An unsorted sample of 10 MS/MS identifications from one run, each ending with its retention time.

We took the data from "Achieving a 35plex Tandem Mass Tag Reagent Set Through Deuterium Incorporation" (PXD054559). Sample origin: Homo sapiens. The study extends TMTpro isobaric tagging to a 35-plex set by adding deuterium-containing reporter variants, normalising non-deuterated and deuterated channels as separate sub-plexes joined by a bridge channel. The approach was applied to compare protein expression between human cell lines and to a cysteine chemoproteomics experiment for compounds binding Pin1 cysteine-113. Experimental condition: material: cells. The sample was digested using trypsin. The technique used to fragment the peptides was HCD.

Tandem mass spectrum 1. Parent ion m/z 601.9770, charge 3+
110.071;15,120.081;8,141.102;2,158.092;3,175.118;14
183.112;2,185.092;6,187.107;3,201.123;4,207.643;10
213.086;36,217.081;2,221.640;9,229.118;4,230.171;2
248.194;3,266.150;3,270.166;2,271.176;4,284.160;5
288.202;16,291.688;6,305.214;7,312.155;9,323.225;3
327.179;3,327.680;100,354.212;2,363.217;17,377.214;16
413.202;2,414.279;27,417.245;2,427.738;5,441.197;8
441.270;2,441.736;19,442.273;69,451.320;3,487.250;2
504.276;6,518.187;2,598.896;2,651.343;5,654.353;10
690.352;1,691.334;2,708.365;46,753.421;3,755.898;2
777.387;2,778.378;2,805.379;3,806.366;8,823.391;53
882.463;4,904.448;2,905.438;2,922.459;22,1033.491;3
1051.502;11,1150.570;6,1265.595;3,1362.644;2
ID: [TMTpro]-HPDVEVDGFSELR 0.99
Fragment ions:
110.071;15 "immonium H",120.081;8 "immonium F",141.102;2 "unknown",158.092;3 "y1-NH3+",175.118;14 "y1+"
183.112;2 "unknown",185.092;6 "int(PD-CO)",187.107;3 "unknown",201.123;4 "int(VE-CO)",207.643;10 "unknown"
213.086;36 "int(PD)",217.081;2 "int(SE)",221.640;9 "b1++",229.118;4 "int(VE)",230.171;2 "unknown"
248.194;3 "unknown",266.150;3 "unknown",270.166;2 "b2++",271.176;4 "y2-NH3+",284.160;5 "unknown"
288.202;16 "y2+",291.688;6 "unknown",305.214;7 "whole tag",312.155;9 "int(PDV)",323.225;3 "unknown"
327.179;3 "unknown",327.680;100 "b3++",354.212;2 "unknown",363.217;17 "unknown",377.214;16 "b4++"
413.202;2 "unknown",414.279;27 "a1+",417.245;2 "y3+",427.738;5 "unknown",441.197;8 "int(PDVE)"
441.270;2 "unknown",441.736;19 "b5++",442.273;69 "b1+",451.320;3 "unknown",487.250;2 "y4-NH3+"
504.276;6 "y4+",518.187;2 "unknown",598.896;2 "unknown",651.343;5 "y5+",654.353;10 "b3+"
690.352;1 "y6-H2O+",691.334;2 "y6-NH3+",708.365;46 "y6+",753.421;3 "b4+",755.898;2 "unknown"
777.387;2 "unknown",778.378;2 "unknown",805.379;3 "y7-H2O+",806.366;8 "y7-NH3+",823.391;53 "y7+"
882.463;4 "b5+",904.448;2 "y8-H2O+",905.438;2 "y8-NH3+",922.459;22 "y8+",1033.491;3 "y9-H2O+"
1051.502;11 "y9+",1150.570;6 "y10+",1265.595;3 "y11+",1362.644;2 "y12+"
RT (min): 42.4

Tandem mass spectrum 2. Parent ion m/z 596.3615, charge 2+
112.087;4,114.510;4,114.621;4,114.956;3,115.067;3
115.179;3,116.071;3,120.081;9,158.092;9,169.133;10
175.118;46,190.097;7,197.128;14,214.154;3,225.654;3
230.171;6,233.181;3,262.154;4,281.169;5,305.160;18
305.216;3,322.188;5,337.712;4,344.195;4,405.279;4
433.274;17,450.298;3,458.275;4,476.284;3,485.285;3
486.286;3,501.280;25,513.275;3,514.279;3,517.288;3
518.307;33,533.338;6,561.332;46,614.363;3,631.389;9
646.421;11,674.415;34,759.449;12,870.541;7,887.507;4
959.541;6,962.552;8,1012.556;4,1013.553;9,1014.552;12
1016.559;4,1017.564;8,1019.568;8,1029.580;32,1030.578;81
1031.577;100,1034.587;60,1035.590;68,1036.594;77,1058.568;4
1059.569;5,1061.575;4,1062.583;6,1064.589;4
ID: [TMTpro]-QQIPVFR 0.99
Fragment ions:
112.087;4 "immonium R-NH3",114.510;4 "unknown",114.621;4 "unknown",114.956;3 "unknown",115.067;3 "unknown"
115.179;3 "unknown",116.071;3 "unknown",120.081;9 "immonium F",158.092;9 "y1-NH3+",169.133;10 "unknown"
175.118;46 "y1+",190.097;7 "unknown",197.128;14 "unknown",214.154;3 "unknown",225.654;3 "unknown"
230.171;6 "unknown",233.181;3 "unknown",262.154;4 "unknown",281.169;5 "unknown",305.160;18 "y2-NH3+"
305.216;3 "whole tag",322.188;5 "y2+",337.712;4 "unknown",344.195;4 "int(PVF)",405.279;4 "a1+"
433.274;17 "b1+",450.298;3 "unknown",458.275;4 "unknown",476.284;3 "unknown",485.285;3 "unknown"
486.286;3 "unknown",501.280;25 "y4-NH3+",513.275;3 "unknown",514.279;3 "unknown",517.288;3 "unknown"
518.307;33 "y4+",533.338;6 "a2+",561.332;46 "b2+",614.363;3 "y5-NH3+",631.389;9 "y5+"
646.421;11 "a3+",674.415;34 "b3+",759.449;12 "y6+",870.541;7 "b5+",887.507;4 "unknown"
959.541;6 "unknown",962.552;8 "unknown",1012.556;4 "unknown",1013.553;9 "unknown",1014.552;12 "unknown"
1016.559;4 "unknown",1017.564;8 "unknown",1019.568;8 "unknown",1029.580;32 "unknown",1030.578;81 "unknown"
1031.577;100 "unknown",1034.587;60 "unknown",1035.590;68 "unknown",1036.594;77 "unknown",1058.568;4 "unknown"
1059.569;5 "unknown",1061.575;4 "unknown",1062.583;6 "unknown",1064.589;4 "unknown"
RT (min): 39.6

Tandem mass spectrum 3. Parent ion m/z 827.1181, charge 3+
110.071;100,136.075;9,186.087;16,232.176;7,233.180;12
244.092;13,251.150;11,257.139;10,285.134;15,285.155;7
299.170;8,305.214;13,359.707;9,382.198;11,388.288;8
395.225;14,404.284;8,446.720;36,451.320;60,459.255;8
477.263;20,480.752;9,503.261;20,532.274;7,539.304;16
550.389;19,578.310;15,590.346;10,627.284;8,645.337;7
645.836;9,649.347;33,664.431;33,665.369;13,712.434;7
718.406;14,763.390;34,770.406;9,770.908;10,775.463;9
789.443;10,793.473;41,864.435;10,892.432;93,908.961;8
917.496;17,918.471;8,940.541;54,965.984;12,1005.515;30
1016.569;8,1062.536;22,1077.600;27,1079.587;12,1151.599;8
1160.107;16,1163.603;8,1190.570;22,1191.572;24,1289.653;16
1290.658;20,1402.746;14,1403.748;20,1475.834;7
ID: [TMTpro]-GDTANEIGQVLHFENVK[TMTpro] 0.99
Fragment ions:
110.071;100 "immonium H",136.075;9 "unknown",186.087;16 "int(AN)",232.176;7 "unknown",233.180;12 "unknown"
244.092;13 "int(NE)",251.150;11 "int(LH)",257.139;10 "int(HF-CO)",285.134;15 "int(HF)",285.155;7 "int(GQV)"
299.170;8 "int(IGQ)",305.214;13 "whole tag",359.707;9 "unknown",382.198;11 "unknown",388.288;8 "unknown"
395.225;14 "unknown",404.284;8 "unknown",446.720;36 "unknown",451.320;60 "y1+",459.255;8 "b2-H2O+"
477.263;20 "b2+",480.752;9 "unknown",503.261;20 "unknown",532.274;7 "unknown",539.304;16 "y6++"
550.389;19 "y2+",578.310;15 "b3+",590.346;10 "unknown",627.284;8 "unknown",645.337;7 "unknown"
645.836;9 "unknown",649.347;33 "b4+",664.431;33 "y3+",665.369;13 "unknown",712.434;7 "unknown"
718.406;14 "unknown",763.390;34 "b5+",770.406;9 "b12++",770.908;10 "b12++ M+1",775.463;9 "y4-H2O+"
789.443;10 "unknown",793.473;41 "y4+",864.435;10 "a6+",892.432;93 "b6+",908.961;8 "unknown"
917.496;17 "unknown",918.471;8 "unknown",940.541;54 "y5+",965.984;12 "unknown",1005.515;30 "b7+"
1016.569;8 "unknown",1062.536;22 "b8+",1077.600;27 "y6+",1079.587;12 "unknown",1151.599;8 "unknown"
1160.107;16 "unknown",1163.603;8 "unknown",1190.570;22 "unknown",1191.572;24 "unknown",1289.653;16 "b10+"
1290.658;20 "b10+ M+1",1402.746;14 "b11+",1403.748;20 "b11+ M+1",1475.834;7 "unknown"
RT (min): 73.2

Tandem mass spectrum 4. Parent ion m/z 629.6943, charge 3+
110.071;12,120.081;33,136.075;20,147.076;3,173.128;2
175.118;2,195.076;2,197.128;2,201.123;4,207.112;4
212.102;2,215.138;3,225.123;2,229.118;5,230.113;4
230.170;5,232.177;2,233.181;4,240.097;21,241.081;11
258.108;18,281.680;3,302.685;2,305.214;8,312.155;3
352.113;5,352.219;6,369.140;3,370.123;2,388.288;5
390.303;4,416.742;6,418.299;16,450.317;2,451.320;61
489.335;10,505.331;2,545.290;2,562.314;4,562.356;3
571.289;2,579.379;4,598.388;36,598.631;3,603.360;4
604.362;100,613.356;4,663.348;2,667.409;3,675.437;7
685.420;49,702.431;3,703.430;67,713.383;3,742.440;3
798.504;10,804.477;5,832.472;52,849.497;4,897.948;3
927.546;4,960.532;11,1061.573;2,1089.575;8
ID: [TMTpro]-LADVEQELSFK[TMTpro] 0.99
Fragment ions:
110.071;12 "unknown",120.081;33 "immonium F",136.075;20 "unknown",147.076;3 "unknown",173.128;2 "int(LS-CO)"
175.118;2 "unknown",195.076;2 "unknown",197.128;2 "unknown",201.123;4 "int(LS)",207.112;4 "unknown"
212.102;2 "unknown",215.138;3 "unknown",225.123;2 "unknown",229.118;5 "int(VE)",230.113;4 "int(EQ-CO)"
230.170;5 "unknown",232.177;2 "unknown",233.181;4 "unknown",240.097;21 "int(EQ-H2O)",241.081;11 "unknown"
258.108;18 "int(EQ)",281.680;3 "unknown",302.685;2 "unknown",305.214;8 "whole tag",312.155;3 "unknown"
352.113;5 "unknown",352.219;6 "unknown",369.140;3 "unknown",370.123;2 "unknown",388.288;5 "unknown"
390.303;4 "a1+",416.742;6 "unknown",418.299;16 "b1+",450.317;2 "unknown",451.320;61 "y1+"
489.335;10 "b2+",505.331;2 "unknown",545.290;2 "unknown",562.314;4 "unknown",562.356;3 "unknown"
571.289;2 "unknown",579.379;4 "unknown",598.388;36 "y2+",598.631;3 "unknown",603.360;4 "unknown"
604.362;100 "b3+",613.356;4 "unknown",663.348;2 "unknown",667.409;3 "y3-H2O+",675.437;7 "a4+"
685.420;49 "y3+",702.431;3 "unknown",703.430;67 "b4+",713.383;3 "unknown",742.440;3 "unknown"
798.504;10 "y4+",804.477;5 "a5+",832.472;52 "b5+",849.497;4 "unknown",897.948;3 "unknown"
927.546;4 "y5+",960.532;11 "b6+",1061.573;2 "a7+",1089.575;8 "b7+"
RT (min): 82.5

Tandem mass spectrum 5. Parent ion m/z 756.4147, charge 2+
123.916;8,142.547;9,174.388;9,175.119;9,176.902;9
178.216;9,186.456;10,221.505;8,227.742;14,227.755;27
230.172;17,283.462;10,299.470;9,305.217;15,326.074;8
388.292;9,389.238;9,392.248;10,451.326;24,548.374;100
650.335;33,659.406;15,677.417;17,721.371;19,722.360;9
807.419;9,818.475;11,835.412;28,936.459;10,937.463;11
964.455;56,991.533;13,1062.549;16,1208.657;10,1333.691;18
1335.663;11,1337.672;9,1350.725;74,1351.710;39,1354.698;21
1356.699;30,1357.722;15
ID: [TMTpro]-SEEANEPK[TMTpro] 0.99
Fragment ions:
123.916;8 "unknown",142.547;9 "unknown",174.388;9 "unknown",175.119;9 "unknown",176.902;9 "unknown"
178.216;9 "unknown",186.456;10 "unknown",221.505;8 "unknown",227.742;14 "unknown",227.755;27 "unknown"
230.172;17 "unknown",283.462;10 "unknown",299.470;9 "unknown",305.217;15 "whole tag",326.074;8 "unknown"
388.292;9 "unknown",389.238;9 "unknown",392.248;10 "b1+",451.326;24 "y1+",548.374;100 "y2+"
650.335;33 "b3+",659.406;15 "y3-H2O+",677.417;17 "y3+",721.371;19 "b4+",722.360;9 "unknown"
807.419;9 "a5+",818.475;11 "unknown",835.412;28 "b5+",936.459;10 "a6+",937.463;11 "a6+ M+1"
964.455;56 "b6+",991.533;13 "y6+",1062.549;16 "unknown",1208.657;10 "unknown",1333.691;18 "unknown"
1335.663;11 "unknown",1337.672;9 "unknown",1350.725;74 "unknown",1351.710;39 "unknown",1354.698;21 "unknown"
1356.699;30 "unknown",1357.722;15 "unknown"
RT (min): 12.5

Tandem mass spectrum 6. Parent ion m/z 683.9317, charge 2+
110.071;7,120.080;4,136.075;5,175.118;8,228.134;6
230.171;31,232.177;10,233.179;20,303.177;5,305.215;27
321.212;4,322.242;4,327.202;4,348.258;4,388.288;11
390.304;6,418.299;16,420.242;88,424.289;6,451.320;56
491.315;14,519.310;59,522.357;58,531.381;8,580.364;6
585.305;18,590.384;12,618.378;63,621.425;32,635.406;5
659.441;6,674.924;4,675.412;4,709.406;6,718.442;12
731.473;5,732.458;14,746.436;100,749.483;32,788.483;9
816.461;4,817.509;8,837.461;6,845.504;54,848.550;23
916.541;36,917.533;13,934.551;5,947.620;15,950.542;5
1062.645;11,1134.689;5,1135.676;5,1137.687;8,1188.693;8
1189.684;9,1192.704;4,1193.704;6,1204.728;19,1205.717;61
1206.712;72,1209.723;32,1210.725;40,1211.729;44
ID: [TMTpro]-DVVQVAK[TMTpro] 0.99
Fragment ions:
110.071;7 "unknown",120.080;4 "unknown",136.075;5 "unknown",175.118;8 "unknown",228.134;6 "int(VQ)"
230.171;31 "unknown",232.177;10 "unknown",233.179;20 "unknown",303.177;5 "unknown",305.215;27 "whole tag"
321.212;4 "unknown",322.242;4 "unknown",327.202;4 "int(VVQ)",348.258;4 "unknown",388.288;11 "unknown"
390.304;6 "unknown",418.299;16 "unknown",420.242;88 "b1+",424.289;6 "unknown",451.320;56 "y1+"
491.315;14 "a2+",519.310;59 "b2+",522.357;58 "y2+",531.381;8 "unknown",580.364;6 "unknown"
585.305;18 "unknown",590.384;12 "a3+",618.378;63 "b3+",621.425;32 "y3+",635.406;5 "unknown"
659.441;6 "unknown",674.924;4 "parent-H2O++",675.412;4 "parent-NH3++",709.406;6 "unknown",718.442;12 "a4+"
731.473;5 "y4-H2O+",732.458;14 "y4-NH3+",746.436;100 "b4+",749.483;32 "y4+",788.483;9 "unknown"
816.461;4 "unknown",817.509;8 "a5+",837.461;6 "unknown",845.504;54 "b5+",848.550;23 "y5+"
916.541;36 "b6+",917.533;13 "unknown",934.551;5 "unknown",947.620;15 "y6+",950.542;5 "unknown"
1062.645;11 "unknown",1134.689;5 "unknown",1135.676;5 "unknown",1137.687;8 "unknown",1188.693;8 "unknown"
1189.684;9 "unknown",1192.704;4 "unknown",1193.704;6 "unknown",1204.728;19 "unknown",1205.717;61 "unknown"
1206.712;72 "unknown",1209.723;32 "unknown",1210.725;40 "unknown",1211.729;44 "unknown"
RT (min): 35.2

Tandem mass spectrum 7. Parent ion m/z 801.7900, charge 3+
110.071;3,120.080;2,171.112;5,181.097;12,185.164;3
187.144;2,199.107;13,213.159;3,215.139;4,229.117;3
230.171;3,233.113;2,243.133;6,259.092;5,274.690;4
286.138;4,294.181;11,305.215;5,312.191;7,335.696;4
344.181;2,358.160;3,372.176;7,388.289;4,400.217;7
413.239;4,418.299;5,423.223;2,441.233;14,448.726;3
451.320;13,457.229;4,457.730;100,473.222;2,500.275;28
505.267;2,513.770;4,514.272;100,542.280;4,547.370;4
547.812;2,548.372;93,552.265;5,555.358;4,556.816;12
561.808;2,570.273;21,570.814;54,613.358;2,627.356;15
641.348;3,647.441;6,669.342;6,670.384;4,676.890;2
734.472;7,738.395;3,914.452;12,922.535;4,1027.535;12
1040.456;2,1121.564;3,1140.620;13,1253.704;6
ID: [TMTpro]-LHDEDLLLVEGMSVPK[TMTpro] 0.99
Fragment ions:
110.071;3 "immonium H",120.080;2 "unknown",171.112;5 "unknown",181.097;12 "unknown",185.164;3 "int(LV-CO)"
187.144;2 "unknown",199.107;13 "unknown",213.159;3 "int(LV)",215.139;4 "unknown",229.117;3 "int(DL)"
230.171;3 "unknown",233.113;2 "unknown",243.133;6 "unknown",259.092;5 "unknown",274.690;4 "y2++"
286.138;4 "int(VEG)",294.181;11 "unknown",305.215;5 "whole tag",312.191;7 "unknown",335.696;4 "b3++"
344.181;2 "unknown",358.160;3 "int(EDL)",372.176;7 "unknown",388.289;4 "unknown",400.217;7 "b4++"
413.239;4 "unknown",418.299;5 "b1+",423.223;2 "unknown",441.233;14 "unknown",448.726;3 "b5-H2O++"
451.320;13 "y1+",457.229;4 "unknown",457.730;100 "b5++",473.222;2 "unknown",500.275;28 "unknown"
505.267;2 "b6-H2O++",513.770;4 "unknown",514.272;100 "b6++",542.280;4 "unknown",547.370;4 "unknown"
547.812;2 "unknown",548.372;93 "y2+",552.265;5 "unknown",555.358;4 "b2+",556.816;12 "unknown"
561.808;2 "b7-H2O++",570.273;21 "unknown",570.814;54 "b7++",613.358;2 "unknown",627.356;15 "b8++"
641.348;3 "unknown",647.441;6 "y3+",669.342;6 "unknown",670.384;4 "b3+",676.890;2 "b9++"
734.472;7 "y4+",738.395;3 "unknown",914.452;12 "b5+",922.535;4 "y6+",1027.535;12 "b6+"
1040.456;2 "unknown",1121.564;3 "unknown",1140.620;13 "b7+",1253.704;6 "b8+"
RT (min): 83.8

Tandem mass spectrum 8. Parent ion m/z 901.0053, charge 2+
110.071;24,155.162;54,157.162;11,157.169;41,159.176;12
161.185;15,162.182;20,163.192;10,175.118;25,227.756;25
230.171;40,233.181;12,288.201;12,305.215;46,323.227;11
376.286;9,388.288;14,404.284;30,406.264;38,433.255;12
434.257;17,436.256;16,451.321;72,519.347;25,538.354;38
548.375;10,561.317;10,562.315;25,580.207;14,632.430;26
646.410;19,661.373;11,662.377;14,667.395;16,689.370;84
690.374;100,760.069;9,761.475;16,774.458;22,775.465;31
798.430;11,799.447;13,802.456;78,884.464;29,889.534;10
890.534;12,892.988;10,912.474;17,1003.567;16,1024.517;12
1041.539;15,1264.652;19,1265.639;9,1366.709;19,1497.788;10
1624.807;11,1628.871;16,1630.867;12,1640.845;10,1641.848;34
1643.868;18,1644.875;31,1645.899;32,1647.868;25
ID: [TMTpro]-TLLEQNMESK[TMTpro] 0.99
Fragment ions:
110.071;24 "unknown",155.162;54 "unknown",157.162;11 "unknown",157.169;41 "unknown",159.176;12 "unknown"
161.185;15 "unknown",162.182;20 "unknown",163.192;10 "unknown",175.118;25 "unknown",227.756;25 "unknown"
230.171;40 "unknown",233.181;12 "unknown",288.201;12 "unknown",305.215;46 "whole tag",323.227;11 "unknown"
376.286;9 "unknown",388.288;14 "unknown",404.284;30 "unknown",406.264;38 "b1+",433.255;12 "unknown"
434.257;17 "unknown",436.256;16 "unknown",451.321;72 "y1+",519.347;25 "b2+",538.354;38 "y2+"
548.375;10 "unknown",561.317;10 "unknown",562.315;25 "unknown",580.207;14 "unknown",632.430;26 "b3+"
646.410;19 "unknown",661.373;11 "unknown",662.377;14 "unknown",667.395;16 "y3+",689.370;84 "y9-H2O++"
690.374;100 "unknown",760.069;9 "unknown",761.475;16 "b4+",774.458;22 "unknown",775.465;31 "unknown"
798.430;11 "y4+",799.447;13 "unknown",802.456;78 "unknown",884.464;29 "unknown",889.534;10 "b5+"
890.534;12 "unknown",892.988;10 "unknown",912.474;17 "y5+",1003.567;16 "b6+",1024.517;12 "unknown"
1041.539;15 "unknown",1264.652;19 "y8-H2O+",1265.639;9 "y8-NH3+",1366.709;19 "unknown",1497.788;10 "unknown"
1624.807;11 "unknown",1628.871;16 "unknown",1630.867;12 "unknown",1640.845;10 "unknown",1641.848;34 "unknown"
1643.868;18 "unknown",1644.875;31 "unknown",1645.899;32 "unknown",1647.868;25 "unknown"
RT (min): 47.7

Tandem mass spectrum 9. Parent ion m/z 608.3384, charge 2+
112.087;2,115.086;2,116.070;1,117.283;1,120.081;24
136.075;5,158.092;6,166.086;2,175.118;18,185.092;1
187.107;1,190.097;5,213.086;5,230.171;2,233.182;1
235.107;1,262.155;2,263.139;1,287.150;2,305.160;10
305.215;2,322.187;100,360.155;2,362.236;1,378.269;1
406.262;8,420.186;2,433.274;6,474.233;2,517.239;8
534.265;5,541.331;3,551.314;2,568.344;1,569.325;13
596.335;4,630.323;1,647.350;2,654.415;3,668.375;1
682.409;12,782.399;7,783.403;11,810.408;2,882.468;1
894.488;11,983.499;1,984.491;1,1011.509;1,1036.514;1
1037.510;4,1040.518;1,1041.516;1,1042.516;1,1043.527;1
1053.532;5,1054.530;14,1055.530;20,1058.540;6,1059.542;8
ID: [TMTpro]-TYLPDFR 0.95
Fragment ions:
112.087;2 "immonium R-NH3",115.086;2 "unknown",116.070;1 "unknown",117.283;1 "unknown",120.081;24 "immonium F"
136.075;5 "immonium Y",158.092;6 "y1-NH3+",166.086;2 "unknown",175.118;18 "y1+",185.092;1 "int(PD-CO)"
187.107;1 "unknown",190.097;5 "unknown",213.086;5 "int(PD)",230.171;2 "unknown",233.182;1 "unknown"
235.107;1 "unknown",262.155;2 "unknown",263.139;1 "unknown",287.150;2 "unknown",305.160;10 "y2-NH3+"
305.215;2 "whole tag",322.187;100 "y2+",360.155;2 "int(PDF)",362.236;1 "unknown",378.269;1 "a1+"
406.262;8 "b1+",420.186;2 "y3-NH3+",433.274;6 "unknown",474.233;2 "unknown",517.239;8 "y4-NH3+"
534.265;5 "y4+",541.331;3 "a2+",551.314;2 "b2-H2O+",568.344;1 "unknown",569.325;13 "b2+"
596.335;4 "unknown",630.323;1 "y5-NH3+",647.350;2 "y5+",654.415;3 "a3+",668.375;1 "unknown"
682.409;12 "b3+",782.399;7 "unknown",783.403;11 "unknown",810.408;2 "y6+",882.468;1 "unknown"
894.488;11 "b5+",983.499;1 "unknown",984.491;1 "unknown",1011.509;1 "unknown",1036.514;1 "unknown"
1037.510;4 "unknown",1040.518;1 "unknown",1041.516;1 "unknown",1042.516;1 "unknown",1043.527;1 "unknown"
1053.532;5 "unknown",1054.530;14 "unknown",1055.530;20 "unknown",1058.540;6 "unknown",1059.542;8 "unknown"
RT (min): 50.2

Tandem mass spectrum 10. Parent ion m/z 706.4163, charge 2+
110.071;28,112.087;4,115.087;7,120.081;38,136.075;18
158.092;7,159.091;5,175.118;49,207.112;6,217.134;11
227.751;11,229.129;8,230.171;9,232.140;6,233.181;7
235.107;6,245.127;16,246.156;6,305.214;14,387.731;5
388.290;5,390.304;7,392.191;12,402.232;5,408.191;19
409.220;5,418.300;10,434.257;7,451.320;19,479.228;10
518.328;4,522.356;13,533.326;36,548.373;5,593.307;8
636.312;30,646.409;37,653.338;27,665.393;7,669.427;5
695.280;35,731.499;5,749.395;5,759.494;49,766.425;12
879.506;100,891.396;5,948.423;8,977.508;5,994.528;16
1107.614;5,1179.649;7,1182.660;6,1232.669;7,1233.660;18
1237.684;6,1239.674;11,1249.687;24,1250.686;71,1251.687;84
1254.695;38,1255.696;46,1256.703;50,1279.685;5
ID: [TMTpro]-LDLLPFYAR 0.99
Fragment ions:
110.071;28 "unknown",112.087;4 "immonium R-NH3",115.087;7 "unknown",120.081;38 "immonium F",136.075;18 "immonium Y"
158.092;7 "y1-NH3+",159.091;5 "unknown",175.118;49 "y1+",207.112;6 "int(YA-CO)",217.134;11 "int(PF-CO)"
227.751;11 "unknown",229.129;8 "y2-NH3+",230.171;9 "unknown",232.140;6 "unknown",233.181;7 "unknown"
235.107;6 "int(YA)",245.127;16 "int(PF)",246.156;6 "y2+",305.214;14 "whole tag",387.731;5 "unknown"
388.290;5 "unknown",390.304;7 "a1+",392.191;12 "y3-NH3+",402.232;5 "unknown",408.191;19 "int(PFY)"
409.220;5 "y3+",418.300;10 "b1+",434.257;7 "unknown",451.320;19 "unknown",479.228;10 "int(PFYA)"
518.328;4 "unknown",522.356;13 "unknown",533.326;36 "b2+",548.373;5 "unknown",593.307;8 "unknown"
636.312;30 "y5-NH3+",646.409;37 "b3+",653.338;27 "y5+",665.393;7 "unknown",669.427;5 "unknown"
695.280;35 "unknown",731.499;5 "a4+",749.395;5 "y6-NH3+",759.494;49 "b4+",766.425;12 "y6+"
879.506;100 "y7+",891.396;5 "unknown",948.423;8 "unknown",977.508;5 "y8-NH3+",994.528;16 "y8+"
1107.614;5 "unknown",1179.649;7 "unknown",1182.660;6 "unknown",1232.669;7 "unknown",1233.660;18 "unknown"
1237.684;6 "unknown",1239.674;11 "unknown",1249.687;24 "unknown",1250.686;71 "unknown",1251.687;84 "unknown"
1254.695;38 "unknown",1255.696;46 "unknown",1256.703;50 "unknown",1279.685;5 "unknown"
RT (min): 85.8